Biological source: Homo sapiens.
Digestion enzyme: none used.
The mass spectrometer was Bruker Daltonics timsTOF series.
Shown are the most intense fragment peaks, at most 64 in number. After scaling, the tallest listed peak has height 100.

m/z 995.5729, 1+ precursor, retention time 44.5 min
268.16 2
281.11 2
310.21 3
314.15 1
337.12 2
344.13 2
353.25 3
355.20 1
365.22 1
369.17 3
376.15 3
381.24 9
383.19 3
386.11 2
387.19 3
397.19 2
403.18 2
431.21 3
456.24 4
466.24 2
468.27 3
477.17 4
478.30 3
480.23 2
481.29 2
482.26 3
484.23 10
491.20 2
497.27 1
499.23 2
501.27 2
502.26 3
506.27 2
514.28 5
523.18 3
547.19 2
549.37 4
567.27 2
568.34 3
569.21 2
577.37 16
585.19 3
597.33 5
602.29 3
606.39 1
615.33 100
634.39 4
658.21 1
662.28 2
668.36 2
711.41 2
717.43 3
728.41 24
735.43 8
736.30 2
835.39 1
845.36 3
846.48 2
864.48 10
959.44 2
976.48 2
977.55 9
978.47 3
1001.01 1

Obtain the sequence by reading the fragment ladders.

Precursor (1+) at m/z 995.5729: neutral mass 994.566 Da.

b ladder (N-terminus first), start = proton (1.007):
b 268.16: +267.15 = a stretch that the mass alone does not identify
b 381.24: +113.08 = L/I
b 478.30: +97.06 = P
b 577.37: +99.07 = V
b 634.39: +57.02 = G
b 735.43: +101.04 = T
b 864.48: +129.05 = E
The whole peptide (MH+ - H2O) lies 113.08 above the last b ion, matching L/I

That gives {267.15}LPVGTEL; these steps do not settle the rest. Any L could be I.

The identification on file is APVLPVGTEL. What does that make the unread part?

Gap 267.15 -> APV (267.158)
Its calculated mass is 994.570 Da, and the precursor gives 994.566.

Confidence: high
Peak annotations:
m/z 268.16: b3
m/z 310.21: internal PVL
m/z 353.25: a4
m/z 355.20: internal PVGT
m/z 381.24: b4
m/z 387.19: internal VGTE
m/z 478.30: b5
m/z 484.23: internal PVGTE
m/z 549.37: a6
m/z 577.37: b6
m/z 597.33: y6-H2O
m/z 606.39: a7
m/z 615.33: y6
m/z 634.39: b7
m/z 717.43: b8-H2O
m/z 728.41: y7
m/z 735.43: b8
m/z 846.48: b9-H2O
m/z 864.48: b9
m/z 977.55: p-H2O